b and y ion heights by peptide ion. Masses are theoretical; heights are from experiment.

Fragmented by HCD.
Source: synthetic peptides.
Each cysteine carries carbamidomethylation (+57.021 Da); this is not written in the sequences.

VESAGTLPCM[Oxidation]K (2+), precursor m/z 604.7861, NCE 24
147.113 3 y1
229.118 79 b2
294.148 4 y2
316.150 20 b3
332.661 1 y5++
383.185 1 y6++
387.187 7 b4
411.696 3 y7++
444.209 4 b5
447.215 1 y8++
454.179 3 y3
490.731 19 y9++
545.257 6 b6
551.232 100 y4
555.252 8 y10++
658.341 11 b7
664.316 20 y5
755.393 1 b8
765.363 12 y6
822.385 40 y7
893.422 15 y8
915.424 1 b9
980.454 67 y9
1062.459 1 b10
1109.497 4 y10

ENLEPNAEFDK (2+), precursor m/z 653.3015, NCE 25
147.113 1 y1
244.093 16 b2
262.140 2 y2
357.177 10 b3
409.208 4 y3
410.695 9 y7++
475.217 1 y8++
486.219 7 b4
531.759 1 y9++
538.251 3 y4
588.780 1 y10++
609.288 3 y5
723.331 2 y6
768.352 1 b7
820.384 100 y7
897.395 1 b8
949.426 17 y8
1062.510 11 y9

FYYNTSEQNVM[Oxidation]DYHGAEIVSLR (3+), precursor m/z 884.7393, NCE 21
175.119 4 y1
311.139 100 b2
375.235 4 y3
474.202 29 b3
491.277 5 y9++
572.809 11 y10++
587.388 5 y5
588.245 20 b4
630.323 11 y11++
689.293 28 b5
703.840 20 y12++
753.375 10 y13++
810.396 35 y14++
844.489 12 y8
874.425 45 y15++
905.368 6 b7
938.947 35 y16++
981.548 7 y9
982.463 87 y17++
1032.986 61 y18++
1090.008 60 y19++
1171.540 76 y20++
1406.673 4 y12
1619.785 3 y14